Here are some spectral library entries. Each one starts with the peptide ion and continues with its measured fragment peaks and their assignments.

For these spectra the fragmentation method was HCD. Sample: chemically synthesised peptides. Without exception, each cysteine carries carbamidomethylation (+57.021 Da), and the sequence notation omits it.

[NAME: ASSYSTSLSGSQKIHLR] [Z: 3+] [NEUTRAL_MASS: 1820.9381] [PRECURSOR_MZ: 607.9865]
m/z | Intensität | Zuordnung
120.0807 | 14 | 
129.1023 | 35 | 
131.0814 | 14 | a_2
136.0757 | 23 | imm. Y
147.1125 | 10 | 
159.0767 | 14 | b_2
175.1188 | 18 | y_1
223.1073 | 16 | internal-SY-CO
228.0977 | 13 | b_3-H2O
251.1024 | 8 | internal-SY
425.2620 | 11 | y_3
440.2364 | 8 | 
513.2958 | 17 | y_9²⁺
515.7717 | 8 | 
543.2943 | 14 | 
549.2935 | 40 | 
568.2960 | 15 | 
569.8451 | 12 | y_10²⁺
575.7909 | 8 | 
589.2959 | 8 | 
590.2795 | 12 | 
598.3028 | 10 | 
598.8091 | 13 | 
601.2993 | 44 | 
602.6238 | 10 | 
613.3557 | 31 | y_11²⁺
663.8798 | 45 | y_12²⁺
680.8736 | 10 | 
681.3807 | 12 | 
707.3935 | 100 | y_13²⁺
735.3721 | 8 | 
737.3723 | 8 | 
766.4183 | 10 | 
788.9278 | 33 | y_14²⁺
803.3994 | 10 | 
832.4424 | 61 | y_15²⁺
863.4059 | 8 | 
875.9539 | 14 | y_16²⁺
938.5488 | 11 | y_8
1025.5823 | 10 | y_9
Conf.: near certain, 99%

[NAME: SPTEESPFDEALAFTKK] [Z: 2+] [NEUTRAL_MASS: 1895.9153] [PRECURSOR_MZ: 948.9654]
m/z | Intensität | Zuordnung
129.1023 | 22 | y_1-H2O
147.1128 | 9 | y_1
157.0971 | 24 | a_2
185.0922 | 24 | b_2
230.1504 | 9 | internal-TK
231.0982 | 9 | internal-TE
268.1290 | 16 | b_3-H2O
275.2076 | 12 | y_2
286.1391 | 13 | b_3
360.1471 | 11 | 
376.2549 | 21 | y_3
397.1719 | 23 | b_4-H2O
415.1821 | 30 | b_4
457.1946 | 11 | internal-PTEE
516.2297 | 10 | a_5
523.3239 | 22 | y_4
526.2150 | 13 | b_5-H2O
544.2240 | 44 | b_5
594.3603 | 30 | y_5
595.2361 | 11 | 
613.2455 | 17 | b_6-H2O
631.2561 | 32 | b_6
633.8373 | 12 | y_11²⁺
677.3530 | 9 | y_12²⁺
707.4420 | 14 | y_6
778.4936 | 13 | 
848.4103 | 9 | y_15-NH3²⁺
905.4553 | 13 | y_16²⁺
905.9484 | 18 | 
907.5289 | 20 | y_8
939.9637 | 35 | precursor-H2O²⁺
940.4587 | 48 | precursor-NH3²⁺
990.3997 | 9 | b_9
1022.5521 | 11 | y_9
1169.6195 | 11 | y_10
1266.6741 | 100 | y_11
1353.7051 | 57 | y_12
1482.7515 | 26 | y_13
1611.7941 | 11 | y_14
1712.8374 | 11 | y_15
Conf.: near certain, 99%